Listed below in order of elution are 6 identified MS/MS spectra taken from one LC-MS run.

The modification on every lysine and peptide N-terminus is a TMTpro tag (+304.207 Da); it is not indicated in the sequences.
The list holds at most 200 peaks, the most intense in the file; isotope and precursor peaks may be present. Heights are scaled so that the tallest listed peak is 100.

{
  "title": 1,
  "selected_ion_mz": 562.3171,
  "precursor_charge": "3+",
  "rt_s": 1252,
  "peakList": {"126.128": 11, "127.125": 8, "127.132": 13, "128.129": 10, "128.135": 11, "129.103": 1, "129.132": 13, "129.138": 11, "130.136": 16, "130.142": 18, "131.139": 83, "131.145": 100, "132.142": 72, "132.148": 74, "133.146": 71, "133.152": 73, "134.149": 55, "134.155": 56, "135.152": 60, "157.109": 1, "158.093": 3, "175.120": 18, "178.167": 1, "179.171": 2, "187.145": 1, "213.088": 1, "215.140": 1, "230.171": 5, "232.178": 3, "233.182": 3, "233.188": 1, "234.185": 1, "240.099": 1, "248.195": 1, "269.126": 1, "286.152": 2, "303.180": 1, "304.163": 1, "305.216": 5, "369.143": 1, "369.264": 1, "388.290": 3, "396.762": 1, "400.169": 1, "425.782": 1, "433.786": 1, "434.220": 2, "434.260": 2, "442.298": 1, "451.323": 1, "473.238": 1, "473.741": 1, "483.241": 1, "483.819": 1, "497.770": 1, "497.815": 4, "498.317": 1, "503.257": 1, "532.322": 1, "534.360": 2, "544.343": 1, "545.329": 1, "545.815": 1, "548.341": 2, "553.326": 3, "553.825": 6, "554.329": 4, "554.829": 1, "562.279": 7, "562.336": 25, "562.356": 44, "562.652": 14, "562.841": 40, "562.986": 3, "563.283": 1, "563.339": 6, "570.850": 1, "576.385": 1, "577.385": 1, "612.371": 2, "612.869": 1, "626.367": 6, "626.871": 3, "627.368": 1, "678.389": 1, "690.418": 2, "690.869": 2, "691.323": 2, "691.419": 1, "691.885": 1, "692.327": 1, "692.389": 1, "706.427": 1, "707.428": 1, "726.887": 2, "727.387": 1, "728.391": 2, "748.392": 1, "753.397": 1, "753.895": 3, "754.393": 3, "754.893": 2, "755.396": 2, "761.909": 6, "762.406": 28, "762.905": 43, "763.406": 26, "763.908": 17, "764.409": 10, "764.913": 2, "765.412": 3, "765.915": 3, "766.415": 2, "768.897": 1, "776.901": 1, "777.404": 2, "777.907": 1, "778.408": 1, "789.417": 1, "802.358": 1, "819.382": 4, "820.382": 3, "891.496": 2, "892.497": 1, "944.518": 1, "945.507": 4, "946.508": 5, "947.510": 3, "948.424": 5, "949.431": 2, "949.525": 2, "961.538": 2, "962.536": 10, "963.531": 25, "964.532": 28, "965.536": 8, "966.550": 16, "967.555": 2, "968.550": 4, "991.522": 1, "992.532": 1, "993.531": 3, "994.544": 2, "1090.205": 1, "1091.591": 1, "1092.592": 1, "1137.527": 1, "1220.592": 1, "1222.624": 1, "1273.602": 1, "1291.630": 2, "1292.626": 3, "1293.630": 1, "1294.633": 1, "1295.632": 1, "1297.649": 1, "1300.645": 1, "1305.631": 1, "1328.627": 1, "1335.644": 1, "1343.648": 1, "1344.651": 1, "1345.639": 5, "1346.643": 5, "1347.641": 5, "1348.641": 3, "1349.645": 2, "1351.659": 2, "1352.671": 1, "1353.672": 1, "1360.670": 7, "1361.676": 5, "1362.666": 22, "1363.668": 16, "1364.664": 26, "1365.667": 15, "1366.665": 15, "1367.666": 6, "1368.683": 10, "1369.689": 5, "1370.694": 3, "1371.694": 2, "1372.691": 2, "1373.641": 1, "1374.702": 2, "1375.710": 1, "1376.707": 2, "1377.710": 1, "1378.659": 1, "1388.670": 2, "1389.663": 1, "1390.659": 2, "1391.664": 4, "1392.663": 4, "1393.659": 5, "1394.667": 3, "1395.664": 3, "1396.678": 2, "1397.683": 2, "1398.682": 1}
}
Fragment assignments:
- y1 +R, 175.120
- y2 +Q, 303.180
- y3 +M, 434.220
- y5 +EQ, 691.323
- y6 +Q, 819.382
- y7 +E, 948.424
- b1++ +K, 369.264
- b2++ +E, 433.786
- b3++ +Q, 497.815
- b5++ +EQ, 626.367
- b6++ +M, 691.885
- y1-H2O, 157.109
- y1-NH3, 158.093
- y2-NH3, 286.152
- y6-NH3, 802.358
- b4-NH3++, 553.825
- cleaved tag, 305.216
- tag reporter, 126.128
- tag reporter, 127.125
- tag reporter, 127.132
- tag reporter, 128.129
- tag reporter, 128.135
- tag reporter, 129.132
- tag reporter, 129.138
- tag reporter, 130.136
- tag reporter, 130.142
- tag reporter, 131.139
- tag reporter, 131.145
- tag reporter, 132.142
- tag reporter, 132.148
- tag reporter, 133.146
- tag reporter, 133.152
- tag reporter, 134.149
- tag reporter, 134.155
- tag reporter, 135.152
- b3++ iso1, 498.317
- b4-NH3++ iso1, 554.329
- b4-NH3++ iso2, 554.829
- b5++ iso1, 626.871
- b5++ iso2, 627.368
- y5 iso1, 692.327
- b6++ iso1, 692.389
- y6 iso1, 820.382
- y7 iso1, 949.431
Possible sequences: {"KEQEQMQR": "highly likely, 90%"}
Bonds covered: 6 of 7
Protein's organism: Mus musculus

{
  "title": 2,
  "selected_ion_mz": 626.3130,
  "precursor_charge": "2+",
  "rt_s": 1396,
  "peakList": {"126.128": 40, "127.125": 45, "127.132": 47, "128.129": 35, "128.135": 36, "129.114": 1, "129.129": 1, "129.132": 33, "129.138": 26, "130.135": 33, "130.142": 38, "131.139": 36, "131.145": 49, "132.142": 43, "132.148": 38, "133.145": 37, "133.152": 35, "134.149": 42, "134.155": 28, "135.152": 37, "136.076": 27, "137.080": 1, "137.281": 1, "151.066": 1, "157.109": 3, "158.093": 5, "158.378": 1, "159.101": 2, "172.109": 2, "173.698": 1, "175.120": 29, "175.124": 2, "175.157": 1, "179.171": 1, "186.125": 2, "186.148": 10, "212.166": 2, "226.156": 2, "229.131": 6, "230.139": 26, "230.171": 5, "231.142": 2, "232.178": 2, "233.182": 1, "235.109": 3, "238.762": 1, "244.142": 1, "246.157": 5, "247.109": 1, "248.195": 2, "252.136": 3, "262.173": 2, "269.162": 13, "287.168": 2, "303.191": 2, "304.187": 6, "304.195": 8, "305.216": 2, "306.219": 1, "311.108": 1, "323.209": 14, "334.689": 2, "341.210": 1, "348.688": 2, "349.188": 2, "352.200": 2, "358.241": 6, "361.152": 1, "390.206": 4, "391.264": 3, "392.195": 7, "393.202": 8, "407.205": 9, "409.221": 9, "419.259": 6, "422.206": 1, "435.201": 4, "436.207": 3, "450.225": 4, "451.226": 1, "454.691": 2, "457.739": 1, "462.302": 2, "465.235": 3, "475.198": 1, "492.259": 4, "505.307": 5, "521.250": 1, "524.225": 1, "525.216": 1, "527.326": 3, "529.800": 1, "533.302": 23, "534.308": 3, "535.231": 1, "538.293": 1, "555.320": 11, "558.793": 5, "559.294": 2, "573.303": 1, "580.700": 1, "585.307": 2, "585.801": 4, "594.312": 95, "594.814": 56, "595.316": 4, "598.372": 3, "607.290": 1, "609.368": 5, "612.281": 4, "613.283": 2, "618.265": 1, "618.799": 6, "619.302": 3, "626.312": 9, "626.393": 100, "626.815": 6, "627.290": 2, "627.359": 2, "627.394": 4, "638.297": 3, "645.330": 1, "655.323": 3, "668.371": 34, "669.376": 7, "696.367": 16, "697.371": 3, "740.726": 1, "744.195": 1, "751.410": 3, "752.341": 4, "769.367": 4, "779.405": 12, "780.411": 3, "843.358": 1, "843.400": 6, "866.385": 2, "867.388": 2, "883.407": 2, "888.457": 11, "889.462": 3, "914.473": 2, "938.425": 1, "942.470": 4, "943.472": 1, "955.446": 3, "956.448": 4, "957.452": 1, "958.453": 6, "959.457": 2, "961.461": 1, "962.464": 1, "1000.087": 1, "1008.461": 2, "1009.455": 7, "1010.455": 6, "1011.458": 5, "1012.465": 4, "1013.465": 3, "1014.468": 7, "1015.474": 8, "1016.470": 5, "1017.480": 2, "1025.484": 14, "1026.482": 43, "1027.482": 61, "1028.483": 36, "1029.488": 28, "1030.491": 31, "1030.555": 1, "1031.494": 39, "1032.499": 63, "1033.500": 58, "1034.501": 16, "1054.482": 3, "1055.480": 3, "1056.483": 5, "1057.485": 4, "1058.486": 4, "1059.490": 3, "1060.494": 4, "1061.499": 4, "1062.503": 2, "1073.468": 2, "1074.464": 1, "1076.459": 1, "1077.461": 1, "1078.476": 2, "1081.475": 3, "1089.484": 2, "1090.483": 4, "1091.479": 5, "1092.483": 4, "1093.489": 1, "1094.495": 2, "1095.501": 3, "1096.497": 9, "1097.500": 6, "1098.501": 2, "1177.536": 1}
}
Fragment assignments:
- y1 +R, 175.120
- y2 +A, 246.157
- y3 +Y, 409.221
- b1 +N, 419.259
- b2 +N, 533.302
- b3 +Y, 696.367
- b4 +M(ox), 843.400
- y1-H2O, 157.109
- y1-NH3, 158.093
- y2-NH3, 229.131
- y3-NH3, 392.195
- y4-CH4SO, 492.259
- y5-CH4SO, 655.323
- y6-CH4SO, 769.367
- b4-CH4SO, 779.405
- b5-CH4SO, 942.470
- a1, 391.264
- a2, 505.307
- a3, 668.371
- p-CH4SO++, 594.312
- p++, 626.312
- R immonium, 129.114
- Y immonium, 136.076
- cleaved tag, 305.216
- tag reporter, 126.128
- tag reporter, 127.125
- tag reporter, 127.132
- tag reporter, 128.129
- tag reporter, 128.135
- tag reporter, 129.129
- tag reporter, 129.132
- tag reporter, 129.138
- tag reporter, 130.135
- tag reporter, 130.142
- tag reporter, 131.139
- tag reporter, 131.145
- tag reporter, 132.142
- tag reporter, 132.148
- tag reporter, 133.145
- tag reporter, 133.152
- tag reporter, 134.149
- tag reporter, 134.155
- tag reporter, 135.152
- Y immonium iso1, 137.080
- cleaved tag iso1, 306.219
- b2 iso1, 534.308
- p-CH4SO++ iso1, 594.814
- p-CH4SO++ iso2, 595.316
- p++ iso1, 626.815
- a3 iso1, 669.376
- b3 iso1, 697.371
- b4-CH4SO iso1, 780.411
- b5-CH4SO iso1, 943.472
Possible sequences: {"NNYM(ox)YAR": "almost certain, 99%"}
Bonds covered: 6 of 6

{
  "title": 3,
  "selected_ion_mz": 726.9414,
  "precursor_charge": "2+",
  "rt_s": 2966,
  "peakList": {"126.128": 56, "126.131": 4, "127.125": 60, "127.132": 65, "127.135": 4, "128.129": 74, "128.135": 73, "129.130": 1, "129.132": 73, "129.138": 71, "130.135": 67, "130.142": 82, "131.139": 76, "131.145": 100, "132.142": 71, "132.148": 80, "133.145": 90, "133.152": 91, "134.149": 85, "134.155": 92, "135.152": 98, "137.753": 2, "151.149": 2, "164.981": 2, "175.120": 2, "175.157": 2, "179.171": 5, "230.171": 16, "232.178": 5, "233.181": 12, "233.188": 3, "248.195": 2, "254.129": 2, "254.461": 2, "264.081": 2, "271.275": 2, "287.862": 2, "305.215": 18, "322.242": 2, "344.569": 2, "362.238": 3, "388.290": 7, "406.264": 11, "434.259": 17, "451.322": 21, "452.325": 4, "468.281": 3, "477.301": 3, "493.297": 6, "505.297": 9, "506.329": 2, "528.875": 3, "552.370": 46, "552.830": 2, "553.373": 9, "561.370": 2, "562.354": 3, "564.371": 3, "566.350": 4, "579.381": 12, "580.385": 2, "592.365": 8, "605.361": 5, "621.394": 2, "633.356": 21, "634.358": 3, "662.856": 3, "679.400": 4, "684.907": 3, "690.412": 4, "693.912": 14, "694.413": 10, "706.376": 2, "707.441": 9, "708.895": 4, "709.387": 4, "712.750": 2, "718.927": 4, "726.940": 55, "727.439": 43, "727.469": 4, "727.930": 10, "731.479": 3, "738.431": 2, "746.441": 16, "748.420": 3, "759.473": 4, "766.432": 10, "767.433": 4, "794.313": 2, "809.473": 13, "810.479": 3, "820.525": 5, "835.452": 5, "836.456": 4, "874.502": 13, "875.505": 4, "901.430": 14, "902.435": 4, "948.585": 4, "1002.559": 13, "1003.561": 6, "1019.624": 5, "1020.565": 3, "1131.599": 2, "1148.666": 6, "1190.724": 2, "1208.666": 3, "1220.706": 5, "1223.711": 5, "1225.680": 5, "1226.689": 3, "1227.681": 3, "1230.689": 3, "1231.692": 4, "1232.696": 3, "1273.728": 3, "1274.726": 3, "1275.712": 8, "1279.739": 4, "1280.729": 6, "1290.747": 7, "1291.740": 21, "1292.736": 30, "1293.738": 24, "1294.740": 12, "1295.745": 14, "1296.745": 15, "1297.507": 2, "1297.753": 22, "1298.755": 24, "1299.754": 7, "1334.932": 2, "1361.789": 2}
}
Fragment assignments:
- y1 +K, 451.322
- y2 +Q, 579.381
- y3 +Q, 707.441
- y4 +L, 820.525
- y5 +Q, 948.585
- y6 +A, 1019.624
- b1 +E, 434.259
- b2 +A, 505.297
- b3 +Q, 633.356
- b4 +L, 746.441
- b5 +Q, 874.502
- b6 +Q, 1002.559
- y2-H2O, 561.370
- y2-NH3, 562.354
- y3-NH3, 690.412
- a1, 406.264
- a2, 477.301
- a3, 605.361
- p++, 726.940
- cleaved tag, 305.215
- tag reporter, 126.128
- tag reporter, 126.131
- tag reporter, 127.125
- tag reporter, 127.132
- tag reporter, 127.135
- tag reporter, 128.129
- tag reporter, 128.135
- tag reporter, 129.130
- tag reporter, 129.132
- tag reporter, 129.138
- tag reporter, 130.135
- tag reporter, 130.142
- tag reporter, 131.139
- tag reporter, 131.145
- tag reporter, 132.142
- tag reporter, 132.148
- tag reporter, 133.145
- tag reporter, 133.152
- tag reporter, 134.149
- tag reporter, 134.155
- tag reporter, 135.152
- y1 iso1, 452.325
- y2 iso1, 580.385
- b3 iso1, 634.358
- p++ iso1, 727.439
- b5 iso1, 875.505
- b6 iso1, 1003.561
Possible sequences: {"EAQLQQK": "almost certain, 99%"}
Bonds covered: 6 of 6
Protein's organism: Mus musculus

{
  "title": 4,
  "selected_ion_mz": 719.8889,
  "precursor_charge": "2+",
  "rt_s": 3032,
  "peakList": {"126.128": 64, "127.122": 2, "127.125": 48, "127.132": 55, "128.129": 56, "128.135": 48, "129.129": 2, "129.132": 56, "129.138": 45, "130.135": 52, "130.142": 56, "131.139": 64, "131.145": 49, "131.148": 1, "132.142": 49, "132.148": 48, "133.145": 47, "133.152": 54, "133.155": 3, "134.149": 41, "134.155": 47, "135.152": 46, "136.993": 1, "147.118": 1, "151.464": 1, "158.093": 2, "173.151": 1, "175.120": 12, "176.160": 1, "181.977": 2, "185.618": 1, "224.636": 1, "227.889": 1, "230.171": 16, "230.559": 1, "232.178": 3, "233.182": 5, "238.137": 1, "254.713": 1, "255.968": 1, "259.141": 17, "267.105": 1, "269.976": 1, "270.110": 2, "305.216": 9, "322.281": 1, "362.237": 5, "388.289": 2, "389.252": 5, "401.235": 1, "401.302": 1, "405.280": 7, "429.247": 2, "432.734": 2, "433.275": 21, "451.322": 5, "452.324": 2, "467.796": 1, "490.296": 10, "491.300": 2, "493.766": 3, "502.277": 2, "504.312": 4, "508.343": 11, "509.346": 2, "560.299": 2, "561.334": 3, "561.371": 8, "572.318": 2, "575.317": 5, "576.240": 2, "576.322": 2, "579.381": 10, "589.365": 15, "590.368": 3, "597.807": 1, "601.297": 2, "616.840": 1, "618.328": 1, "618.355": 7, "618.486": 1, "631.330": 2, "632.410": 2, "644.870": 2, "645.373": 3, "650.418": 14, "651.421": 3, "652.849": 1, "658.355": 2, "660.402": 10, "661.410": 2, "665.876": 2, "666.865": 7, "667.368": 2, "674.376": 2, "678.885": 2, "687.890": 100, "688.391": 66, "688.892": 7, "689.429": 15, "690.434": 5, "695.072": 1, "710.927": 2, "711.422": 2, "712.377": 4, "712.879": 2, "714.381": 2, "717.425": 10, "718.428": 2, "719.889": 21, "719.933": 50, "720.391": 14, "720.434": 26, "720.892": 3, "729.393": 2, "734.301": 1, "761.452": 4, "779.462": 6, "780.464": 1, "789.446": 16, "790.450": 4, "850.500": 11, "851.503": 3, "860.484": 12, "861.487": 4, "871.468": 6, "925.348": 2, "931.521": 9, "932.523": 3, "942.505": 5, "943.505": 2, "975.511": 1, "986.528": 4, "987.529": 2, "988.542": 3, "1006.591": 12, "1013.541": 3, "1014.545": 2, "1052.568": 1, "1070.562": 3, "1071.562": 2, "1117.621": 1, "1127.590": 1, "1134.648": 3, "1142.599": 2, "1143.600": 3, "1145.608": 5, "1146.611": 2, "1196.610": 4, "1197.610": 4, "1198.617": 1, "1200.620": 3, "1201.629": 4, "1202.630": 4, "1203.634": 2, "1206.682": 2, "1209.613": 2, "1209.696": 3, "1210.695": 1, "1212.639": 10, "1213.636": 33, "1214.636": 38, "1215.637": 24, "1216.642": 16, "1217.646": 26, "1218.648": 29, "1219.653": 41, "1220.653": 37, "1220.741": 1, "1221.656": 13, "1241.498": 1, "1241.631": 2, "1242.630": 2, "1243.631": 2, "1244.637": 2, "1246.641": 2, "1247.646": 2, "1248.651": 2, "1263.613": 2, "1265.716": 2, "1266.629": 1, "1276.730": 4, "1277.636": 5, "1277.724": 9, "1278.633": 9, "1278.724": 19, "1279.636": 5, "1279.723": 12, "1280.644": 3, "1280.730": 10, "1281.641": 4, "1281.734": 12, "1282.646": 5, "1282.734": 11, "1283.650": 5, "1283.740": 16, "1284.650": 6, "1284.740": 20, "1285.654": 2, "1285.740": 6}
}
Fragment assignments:
- y1 +R, 175.120
- y3 +LT, 389.252
- y5 +GE, 575.317
- b1 +G, 362.237
- b2 +A, 433.275
- b3 +A, 504.312
- b4 +G, 561.334
- b5 +G, 618.355
- b6 +V, 717.425
- y1-NH3, 158.093
- y2-NH3, 259.141
- y6-CH4SO, 658.355
- y9-CH4SO, 871.468
- y10-CH4SO, 942.505
- y11-CH4SO, 1013.541
- b9-CH4SO, 986.528
- b10-H2O, 1145.608
- b11-H2O, 1246.641
- a2, 405.280
- a6, 689.429
- p-CH4SO++, 687.890
- p++, 719.889
- cleaved tag, 305.216
- tag reporter, 126.128
- tag reporter, 127.122
- tag reporter, 127.125
- tag reporter, 127.132
- tag reporter, 128.129
- tag reporter, 128.135
- tag reporter, 129.129
- tag reporter, 129.132
- tag reporter, 129.138
- tag reporter, 130.135
- tag reporter, 130.142
- tag reporter, 131.139
- tag reporter, 131.145
- tag reporter, 131.148
- tag reporter, 132.142
- tag reporter, 132.148
- tag reporter, 133.145
- tag reporter, 133.152
- tag reporter, 133.155
- tag reporter, 134.149
- tag reporter, 134.155
- tag reporter, 135.152
- y5 iso1, 576.322
- p-CH4SO++ iso1, 688.391
- p-CH4SO++ iso2, 688.892
- a6 iso1, 690.434
- b6 iso1, 718.428
- p++ iso1, 720.391
- p++ iso2, 720.892
- y10-CH4SO iso1, 943.505
- b9-CH4SO iso1, 987.529
- y11-CH4SO iso1, 1014.545
- b10-H2O iso1, 1146.611
- b11-H2O iso1, 1247.646
- b11-H2O iso2, 1248.651
Possible sequences: {"GAAGGVM(ox)GELTR": "highly likely, 90%"}
Bonds covered: 9 of 11
Protein's organism: Mus musculus
Probably mixed in: QGVAEAAGK [z=2] - y1 451.322, b2 490.296, y2 508.343, y3 579.381, b3 589.365, y4 650.418, b4 660.402, y5 779.462, b5 789.446, y6 850.500, b6 860.484, b7 931.521, b8 988.542, y8 1006.591

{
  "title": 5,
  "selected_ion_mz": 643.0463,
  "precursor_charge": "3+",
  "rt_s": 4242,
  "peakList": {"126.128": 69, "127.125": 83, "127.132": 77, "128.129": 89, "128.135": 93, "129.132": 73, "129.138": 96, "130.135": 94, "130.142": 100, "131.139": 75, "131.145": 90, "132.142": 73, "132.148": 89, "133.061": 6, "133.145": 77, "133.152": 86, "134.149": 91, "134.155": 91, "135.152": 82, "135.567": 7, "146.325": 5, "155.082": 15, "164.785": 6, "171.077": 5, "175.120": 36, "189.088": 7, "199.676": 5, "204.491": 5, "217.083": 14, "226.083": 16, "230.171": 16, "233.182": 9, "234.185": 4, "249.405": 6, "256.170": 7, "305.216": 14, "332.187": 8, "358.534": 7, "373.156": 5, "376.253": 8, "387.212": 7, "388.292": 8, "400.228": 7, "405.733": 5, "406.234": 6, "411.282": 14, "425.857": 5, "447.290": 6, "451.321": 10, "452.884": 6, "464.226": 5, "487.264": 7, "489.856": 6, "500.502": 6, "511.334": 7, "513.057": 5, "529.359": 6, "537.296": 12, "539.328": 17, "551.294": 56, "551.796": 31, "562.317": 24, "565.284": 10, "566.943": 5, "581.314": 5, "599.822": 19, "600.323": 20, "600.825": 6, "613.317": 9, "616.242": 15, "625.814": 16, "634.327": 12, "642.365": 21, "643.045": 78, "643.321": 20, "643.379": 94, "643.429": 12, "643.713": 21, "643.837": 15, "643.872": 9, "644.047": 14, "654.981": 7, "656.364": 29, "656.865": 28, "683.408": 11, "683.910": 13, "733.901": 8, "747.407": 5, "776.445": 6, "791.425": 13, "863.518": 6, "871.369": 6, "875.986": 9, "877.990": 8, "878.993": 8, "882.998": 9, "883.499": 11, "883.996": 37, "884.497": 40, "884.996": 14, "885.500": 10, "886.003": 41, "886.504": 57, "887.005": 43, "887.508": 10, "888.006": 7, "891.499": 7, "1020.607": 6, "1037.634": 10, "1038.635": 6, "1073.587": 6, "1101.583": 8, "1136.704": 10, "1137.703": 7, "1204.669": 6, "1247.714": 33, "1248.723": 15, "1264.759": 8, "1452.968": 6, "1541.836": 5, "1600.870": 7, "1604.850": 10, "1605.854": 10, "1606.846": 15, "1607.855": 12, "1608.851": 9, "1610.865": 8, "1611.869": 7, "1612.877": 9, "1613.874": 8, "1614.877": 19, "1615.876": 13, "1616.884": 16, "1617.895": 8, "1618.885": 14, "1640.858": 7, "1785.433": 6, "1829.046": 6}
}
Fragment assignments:
- y1 +R, 175.120
- y4++ +TLK, 411.282
- y6 +SE, 1037.634
- y7 +V, 1136.704
- y8 +Q, 1264.759
- y9++ +T, 683.408
- y11++ +AD, 776.445
- b1 +A, 376.253
- b2 +A, 447.290
- b3 +D, 562.317
- b5 +TQ, 791.425
- y6-NH3, 1020.607
- p+++, 643.045
- cleaved tag, 305.216
- tag reporter, 126.128
- tag reporter, 127.125
- tag reporter, 127.132
- tag reporter, 128.129
- tag reporter, 128.135
- tag reporter, 129.132
- tag reporter, 129.138
- tag reporter, 130.135
- tag reporter, 130.142
- tag reporter, 131.139
- tag reporter, 131.145
- tag reporter, 132.142
- tag reporter, 132.148
- tag reporter, 133.145
- tag reporter, 133.152
- tag reporter, 134.149
- tag reporter, 134.155
- tag reporter, 135.152
- p+++ iso1, 643.379
- p+++ iso2, 643.713
- p+++ iso3, 644.047
- y9++ iso1, 683.910
- y6 iso1, 1038.635
- y7 iso1, 1137.703
Possible sequences: {"AADTQVSETLKR": "almost certain, 99%"}
Bonds covered: 8 of 11
Protein's organism: Mus musculus

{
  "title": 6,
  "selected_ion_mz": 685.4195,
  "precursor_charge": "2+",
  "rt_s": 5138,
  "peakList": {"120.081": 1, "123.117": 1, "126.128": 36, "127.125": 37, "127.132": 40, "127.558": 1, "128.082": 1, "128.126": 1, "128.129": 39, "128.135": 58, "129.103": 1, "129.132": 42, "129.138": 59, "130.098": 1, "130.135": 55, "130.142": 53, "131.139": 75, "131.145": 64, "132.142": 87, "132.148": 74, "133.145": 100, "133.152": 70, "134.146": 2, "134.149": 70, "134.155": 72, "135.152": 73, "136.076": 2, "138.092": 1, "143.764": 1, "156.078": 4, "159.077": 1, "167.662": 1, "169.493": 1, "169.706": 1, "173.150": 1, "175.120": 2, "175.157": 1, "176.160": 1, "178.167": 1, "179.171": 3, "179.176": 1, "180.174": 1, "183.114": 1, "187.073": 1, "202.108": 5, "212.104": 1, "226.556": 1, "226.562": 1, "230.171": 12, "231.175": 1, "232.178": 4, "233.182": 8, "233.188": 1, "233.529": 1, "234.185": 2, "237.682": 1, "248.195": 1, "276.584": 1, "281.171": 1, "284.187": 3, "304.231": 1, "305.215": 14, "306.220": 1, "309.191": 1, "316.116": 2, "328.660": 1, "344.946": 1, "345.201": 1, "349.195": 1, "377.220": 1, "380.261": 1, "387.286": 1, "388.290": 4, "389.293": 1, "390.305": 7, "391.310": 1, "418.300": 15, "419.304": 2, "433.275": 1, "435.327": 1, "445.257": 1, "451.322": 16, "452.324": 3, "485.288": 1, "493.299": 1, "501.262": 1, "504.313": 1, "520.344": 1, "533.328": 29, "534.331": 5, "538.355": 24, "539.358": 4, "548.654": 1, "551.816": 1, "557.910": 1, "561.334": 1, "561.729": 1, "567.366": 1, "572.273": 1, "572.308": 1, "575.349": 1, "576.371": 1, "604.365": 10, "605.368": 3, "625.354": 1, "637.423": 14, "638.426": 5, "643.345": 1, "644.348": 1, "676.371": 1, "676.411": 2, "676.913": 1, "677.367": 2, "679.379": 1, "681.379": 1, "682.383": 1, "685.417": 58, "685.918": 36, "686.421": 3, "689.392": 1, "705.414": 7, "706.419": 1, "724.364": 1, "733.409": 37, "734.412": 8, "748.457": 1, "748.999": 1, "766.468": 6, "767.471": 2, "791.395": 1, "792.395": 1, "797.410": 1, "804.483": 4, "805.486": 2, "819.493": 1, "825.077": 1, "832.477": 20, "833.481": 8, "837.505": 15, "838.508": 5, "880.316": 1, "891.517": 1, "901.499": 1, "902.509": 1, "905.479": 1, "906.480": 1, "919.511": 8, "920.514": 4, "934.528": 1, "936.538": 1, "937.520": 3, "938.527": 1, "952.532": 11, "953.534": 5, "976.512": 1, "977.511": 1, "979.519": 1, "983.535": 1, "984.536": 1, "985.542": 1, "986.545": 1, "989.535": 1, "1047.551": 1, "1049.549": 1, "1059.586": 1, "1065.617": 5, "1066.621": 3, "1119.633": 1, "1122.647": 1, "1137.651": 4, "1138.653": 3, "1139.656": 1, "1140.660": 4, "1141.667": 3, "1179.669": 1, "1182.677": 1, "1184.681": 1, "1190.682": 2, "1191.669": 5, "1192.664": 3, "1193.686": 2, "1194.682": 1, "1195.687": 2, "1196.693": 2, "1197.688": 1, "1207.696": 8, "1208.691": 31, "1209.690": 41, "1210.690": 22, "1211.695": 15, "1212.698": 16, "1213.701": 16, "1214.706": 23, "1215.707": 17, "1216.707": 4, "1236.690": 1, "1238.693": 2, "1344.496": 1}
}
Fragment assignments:
- y1 +K, 451.322
- y2 +S, 538.355
- y3 +V, 637.423
- y4 +E, 766.468
- y5 +A, 837.505
- y6 +D, 952.532
- b1 +L, 418.300
- b2 +D, 533.328
- b3 +A, 604.365
- b4 +E, 733.409
- b5 +V, 832.477
- b6 +S, 919.511
- y2-H2O, 520.344
- y4-H2O, 748.457
- y5-H2O, 819.493
- y6-H2O, 934.528
- b6-H2O, 901.499
- a1, 390.305
- a3, 576.371
- a4, 705.414
- a5, 804.483
- a6, 891.517
- p-H2O++, 676.411
- p++, 685.417
- int. DA-CO, 159.077
- int. DA, 187.073
- int. DAE, 316.116
- cleaved tag, 305.215
- tag reporter, 126.128
- tag reporter, 127.125
- tag reporter, 127.132
- tag reporter, 128.126
- tag reporter, 128.129
- tag reporter, 128.135
- tag reporter, 129.132
- tag reporter, 129.138
- tag reporter, 130.135
- tag reporter, 130.142
- tag reporter, 131.139
- tag reporter, 131.145
- tag reporter, 132.142
- tag reporter, 132.148
- tag reporter, 133.145
- tag reporter, 133.152
- tag reporter, 134.146
- tag reporter, 134.149
- tag reporter, 134.155
- tag reporter, 135.152
- cleaved tag iso1, 306.220
- a1 iso1, 391.310
- b1 iso1, 419.304
- y1 iso1, 452.324
- b2 iso1, 534.331
- y2 iso1, 539.358
- b3 iso1, 605.368
- y3 iso1, 638.426
- p-H2O++ iso1, 676.913
- p++ iso1, 685.918
- p++ iso2, 686.421
- a4 iso1, 706.419
- b4 iso1, 734.412
- y4 iso1, 767.471
- a5 iso1, 805.486
- b5 iso1, 833.481
- y5 iso1, 838.508
- b6-H2O iso1, 902.509
- b6 iso1, 920.514
- y6 iso1, 953.534
Possible sequences: {"LDAEVSK": "almost certain, 99%"}
Bonds covered: 6 of 6
Protein's organism: Mus musculus

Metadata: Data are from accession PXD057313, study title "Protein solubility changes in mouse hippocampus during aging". Organism: Mus musculus. Sample conditions: run type: fraction series; material: hippocampus; fraction: 40. The proteins underwent trypsin digestion. Acquisition: HCD on Orbitrap Exploris 480.